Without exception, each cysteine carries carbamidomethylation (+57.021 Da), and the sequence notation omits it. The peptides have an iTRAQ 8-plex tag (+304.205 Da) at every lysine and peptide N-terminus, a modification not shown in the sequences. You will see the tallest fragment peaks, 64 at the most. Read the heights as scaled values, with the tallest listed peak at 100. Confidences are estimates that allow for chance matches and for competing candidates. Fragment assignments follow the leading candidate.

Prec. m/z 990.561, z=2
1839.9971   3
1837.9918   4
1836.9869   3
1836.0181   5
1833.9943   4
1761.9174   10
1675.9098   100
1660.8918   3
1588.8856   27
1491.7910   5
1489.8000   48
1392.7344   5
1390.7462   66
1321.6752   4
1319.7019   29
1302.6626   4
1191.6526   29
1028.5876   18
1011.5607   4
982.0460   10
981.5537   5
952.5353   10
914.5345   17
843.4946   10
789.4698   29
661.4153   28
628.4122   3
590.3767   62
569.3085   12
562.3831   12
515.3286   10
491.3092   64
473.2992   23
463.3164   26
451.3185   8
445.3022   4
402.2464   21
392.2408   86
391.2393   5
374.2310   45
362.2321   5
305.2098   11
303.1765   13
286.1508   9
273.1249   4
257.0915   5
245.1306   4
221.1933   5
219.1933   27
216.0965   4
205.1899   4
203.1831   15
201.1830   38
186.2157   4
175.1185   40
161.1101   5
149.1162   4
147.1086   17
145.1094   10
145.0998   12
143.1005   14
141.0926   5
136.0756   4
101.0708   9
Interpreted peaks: 392.2408 b1, 1390.7462 y12, 491.3092 b2, 590.3767 b3, 1489.8000 y13, 175.1185 y1, 1319.7019 y11, 789.4698 b5, 1191.6526 y10, 661.4153 b4, 1588.8856 y14, 463.3164 a2, 473.2992 b2-H2O, 402.2464 y3, 1028.5876 y9, 914.5345 y8, 303.1765 y2, 562.3831 a3, 305.2098 tag ion, 515.3286 y4, 952.5353 b6, 843.4946 y7, 982.0460 precursor-NH3 2+, 286.1508 y2-NH3, 101.0708 Q immonium, 981.5537 precursor-H2O 2+, 1302.6626 y11-NH3, 1011.5607 y9-NH3, 216.0965 int. SQ, 136.0756 Y immonium, 628.4122 y5, 1660.8918 b13-NH3
ID: SVVAQYNASQLIVQR - 0.99
Chemical formula: C80[13C]7H146N25[15N]O26; Calculated mass: 1979.1107 Da; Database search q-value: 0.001; Precursor neutral mass: 1979.107 Da; Order not shown by the fragments: S9-Q10

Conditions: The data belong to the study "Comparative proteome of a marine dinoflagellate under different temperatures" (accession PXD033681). organism=Prorocentrum donghaiense. Sample conditions: material: cells; medium: K medium in filtered seawater (30 psu); itraq mix: 19, 22, 25 and 28 °C, two biological replicates each. Proteins were subjected to digestion with trypsin. Instrument: Q Exactive; fragmentation: HCD.